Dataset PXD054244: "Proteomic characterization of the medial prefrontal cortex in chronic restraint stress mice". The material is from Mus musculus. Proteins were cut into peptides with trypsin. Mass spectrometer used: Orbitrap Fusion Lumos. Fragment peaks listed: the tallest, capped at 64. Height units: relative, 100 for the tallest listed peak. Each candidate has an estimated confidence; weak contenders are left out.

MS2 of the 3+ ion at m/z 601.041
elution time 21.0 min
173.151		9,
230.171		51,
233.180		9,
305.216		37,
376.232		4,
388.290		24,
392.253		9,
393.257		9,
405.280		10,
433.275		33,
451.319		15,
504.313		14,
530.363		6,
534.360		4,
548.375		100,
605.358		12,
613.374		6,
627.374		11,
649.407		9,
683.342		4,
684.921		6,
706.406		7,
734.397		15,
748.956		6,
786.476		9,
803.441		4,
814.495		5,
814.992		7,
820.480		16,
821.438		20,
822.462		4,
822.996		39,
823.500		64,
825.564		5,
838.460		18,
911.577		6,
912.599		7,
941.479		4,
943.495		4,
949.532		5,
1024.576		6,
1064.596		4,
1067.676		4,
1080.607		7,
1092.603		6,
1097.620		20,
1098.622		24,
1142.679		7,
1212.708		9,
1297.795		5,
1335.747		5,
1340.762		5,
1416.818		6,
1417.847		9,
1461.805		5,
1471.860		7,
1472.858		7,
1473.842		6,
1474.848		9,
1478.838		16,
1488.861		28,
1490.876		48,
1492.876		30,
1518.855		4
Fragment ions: whole tag = 305.216, a1+ = 405.280, b1+ = 433.275, y1+ = 451.319, b2+ = 504.313, y2-H2O+ = 530.363, y4++ = 534.360, y2+ = 548.375, b3+ = 605.358, b6++ = 627.374, y6++ = 649.407, y7++ = 684.921, a4+ = 706.406, b4+ = 734.397, b5+ = 821.438, y6+ = 1297.795
Likeliest peptide: [+304.2071]-QATESK[+304.2071]PK[+304.2071], very strong
Cleavages seen: 7 of 7 | Protein: Microtubule-associated protein 1B (Map1b, P14873) | Species: Mus musculus